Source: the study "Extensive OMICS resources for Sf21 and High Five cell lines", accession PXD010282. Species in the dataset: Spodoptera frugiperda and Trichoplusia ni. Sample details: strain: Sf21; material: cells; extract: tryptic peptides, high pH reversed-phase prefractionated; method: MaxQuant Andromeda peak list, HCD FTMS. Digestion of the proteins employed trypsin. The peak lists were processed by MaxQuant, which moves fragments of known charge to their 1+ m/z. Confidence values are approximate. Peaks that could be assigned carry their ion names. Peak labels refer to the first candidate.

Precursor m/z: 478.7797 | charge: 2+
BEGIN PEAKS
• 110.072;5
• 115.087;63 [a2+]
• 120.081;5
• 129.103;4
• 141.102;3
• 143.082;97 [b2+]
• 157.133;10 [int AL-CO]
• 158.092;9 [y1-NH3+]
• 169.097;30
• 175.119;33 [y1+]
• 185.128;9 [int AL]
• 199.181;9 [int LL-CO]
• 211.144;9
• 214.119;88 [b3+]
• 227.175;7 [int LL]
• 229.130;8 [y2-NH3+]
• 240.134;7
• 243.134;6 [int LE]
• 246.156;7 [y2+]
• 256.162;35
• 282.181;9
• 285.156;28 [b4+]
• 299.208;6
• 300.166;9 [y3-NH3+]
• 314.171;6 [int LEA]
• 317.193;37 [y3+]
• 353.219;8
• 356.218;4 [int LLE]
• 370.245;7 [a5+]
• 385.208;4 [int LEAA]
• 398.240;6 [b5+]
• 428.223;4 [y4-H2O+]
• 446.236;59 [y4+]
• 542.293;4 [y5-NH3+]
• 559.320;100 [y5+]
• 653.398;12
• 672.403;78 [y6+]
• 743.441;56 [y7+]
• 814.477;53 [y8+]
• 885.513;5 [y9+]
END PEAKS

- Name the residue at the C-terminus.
  Arginine, symbol R.

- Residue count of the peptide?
  Residues: 10.

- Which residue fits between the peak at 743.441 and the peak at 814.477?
  The gap comes to 71.036. The residue that fits is alanine (A), residue mass 71.037.

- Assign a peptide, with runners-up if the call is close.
  AAAALLEAAR
Confidence: confident

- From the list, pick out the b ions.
  b2, b3, b4 and b5.

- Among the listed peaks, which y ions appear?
  y1, y2, y3, y4, y5, y6, y7, y8 and y9.

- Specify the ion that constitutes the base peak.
  Identity of m/z 559.320: y5+ - the last 5 residues (LEAAR), charge 1+.